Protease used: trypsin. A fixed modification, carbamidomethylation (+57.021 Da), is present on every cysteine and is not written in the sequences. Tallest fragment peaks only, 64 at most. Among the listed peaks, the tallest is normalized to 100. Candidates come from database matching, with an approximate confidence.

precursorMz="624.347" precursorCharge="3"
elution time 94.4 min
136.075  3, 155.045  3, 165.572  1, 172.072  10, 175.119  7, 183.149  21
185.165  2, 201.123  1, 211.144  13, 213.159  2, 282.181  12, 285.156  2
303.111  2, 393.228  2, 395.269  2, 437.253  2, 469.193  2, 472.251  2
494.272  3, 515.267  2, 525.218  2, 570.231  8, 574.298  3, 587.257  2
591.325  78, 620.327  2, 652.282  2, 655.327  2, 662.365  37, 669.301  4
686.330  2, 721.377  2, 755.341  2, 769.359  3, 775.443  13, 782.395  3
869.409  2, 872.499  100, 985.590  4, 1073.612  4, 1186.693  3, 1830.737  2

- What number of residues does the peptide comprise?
  It contains 18 residues.

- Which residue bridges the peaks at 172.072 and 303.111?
  Peak-to-peak difference 131.039; matches methionine (M), residue mass 131.040.

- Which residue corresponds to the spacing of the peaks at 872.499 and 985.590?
  The gap is 113.091, which matches leucine or isoleucine (L/I), residue mass 113.084.

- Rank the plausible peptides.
  GNMGNIVLSLPLAPTAFR
Conf.: 0.99

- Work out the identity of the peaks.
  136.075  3 none, 155.045  3 b2-17, 165.572  1 none, 172.072  10 b2, 175.119  7 y1, 183.149  21 internal LP-28
185.165  2 internal IV-28, 201.123  1 internal LS, 211.144  13 internal LP, 213.159  2 internal IV, 282.181  12 internal PLA, 285.156  2 internal GNI
303.111  2 b3, 393.228  2 y3, 395.269  2 none, 437.253  2 none, 469.193  2 none, 472.251  2 none
494.272  3 y4, 515.267  2 none, 525.218  2 none, 570.231  8 b6-17, 574.298  3 y5-17, 587.257  2 b6
591.325  78 y5, 620.327  2 none, 652.282  2 none, 655.327  2 none, 662.365  37 y6, 669.301  4 b7-17
686.330  2 b7, 721.377  2 none, 755.341  2 none, 769.359  3 none, 775.443  13 y7, 782.395  3 b8-17
869.409  2 b9-17, 872.499  100 y8, 985.590  4 y9, 1073.612  4 none, 1186.693  3 none, 1830.737  2 none

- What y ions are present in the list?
  y1, y3, y4, y5, y6, y7, y8 and y9.

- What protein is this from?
  Uncharacterized protein (SMACR_06580, A0A8S8ZPQ5), residues 477 to 494.

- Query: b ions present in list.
  b2, b3, b6 and b7.